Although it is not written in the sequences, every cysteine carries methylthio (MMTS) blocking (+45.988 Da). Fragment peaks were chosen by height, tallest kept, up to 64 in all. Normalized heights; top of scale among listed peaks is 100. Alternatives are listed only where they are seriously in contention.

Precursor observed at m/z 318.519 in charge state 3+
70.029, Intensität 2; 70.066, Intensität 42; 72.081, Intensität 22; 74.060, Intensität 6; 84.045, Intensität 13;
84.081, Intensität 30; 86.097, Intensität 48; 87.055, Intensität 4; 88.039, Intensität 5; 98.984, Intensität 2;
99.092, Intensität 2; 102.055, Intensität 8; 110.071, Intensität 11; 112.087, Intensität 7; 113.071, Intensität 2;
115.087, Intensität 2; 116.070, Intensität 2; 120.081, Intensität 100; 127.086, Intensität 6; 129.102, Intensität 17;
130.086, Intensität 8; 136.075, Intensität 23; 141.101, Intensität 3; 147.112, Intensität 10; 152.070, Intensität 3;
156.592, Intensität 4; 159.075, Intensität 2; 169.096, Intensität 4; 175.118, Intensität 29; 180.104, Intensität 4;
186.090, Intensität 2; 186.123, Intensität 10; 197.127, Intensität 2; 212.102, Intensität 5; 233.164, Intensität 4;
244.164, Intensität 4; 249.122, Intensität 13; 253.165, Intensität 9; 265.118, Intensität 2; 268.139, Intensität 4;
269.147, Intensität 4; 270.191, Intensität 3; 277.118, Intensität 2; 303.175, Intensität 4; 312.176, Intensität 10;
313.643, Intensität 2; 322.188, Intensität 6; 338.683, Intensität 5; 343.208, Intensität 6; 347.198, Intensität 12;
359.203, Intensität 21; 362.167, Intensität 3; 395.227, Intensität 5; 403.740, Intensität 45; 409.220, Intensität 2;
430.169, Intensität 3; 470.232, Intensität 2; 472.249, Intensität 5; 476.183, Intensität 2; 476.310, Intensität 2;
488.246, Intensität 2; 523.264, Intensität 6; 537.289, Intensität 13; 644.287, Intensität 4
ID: FLRPHQR, probability 98%
Theoretical neutral mass: 952.5355 Da
Matched intensity: 54%
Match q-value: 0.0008
Protein match: DNA repair and recombination protein RDH54 (RDH54, P38086)
Taxon: Saccharomyces cerevisiae
Measured neutral mass: 952.535 Da
Residues whose order the peaks leave open: P4-H5
Peak labels: 70.066 [P immonium], 84.045 [Q-NH3 immonium], 86.097 [L/I immonium], 110.071 [H immonium], 112.087 [R-NH3 immonium], 120.081 [F immonium], 175.118 [y1], 233.164 [a2], 269.147 [y4^2], 270.191 [LR internal], 303.175 [y2], 338.683 [y5-NH3^2], 347.198 [y5^2], 395.227 [y6-NH3^2], 403.740 [y6^2], 537.289 [y4]

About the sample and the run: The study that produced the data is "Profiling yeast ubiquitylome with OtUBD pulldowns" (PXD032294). The sample comes from Saccharomyces cerevisiae. Recorded for this sample: material: whole cell lysate, affinity pulldown eluate; medium: YPD; time: mid-exponential phase. Proteins were cut into peptides with trypsin. Instrument for these spectra: Q Exactive.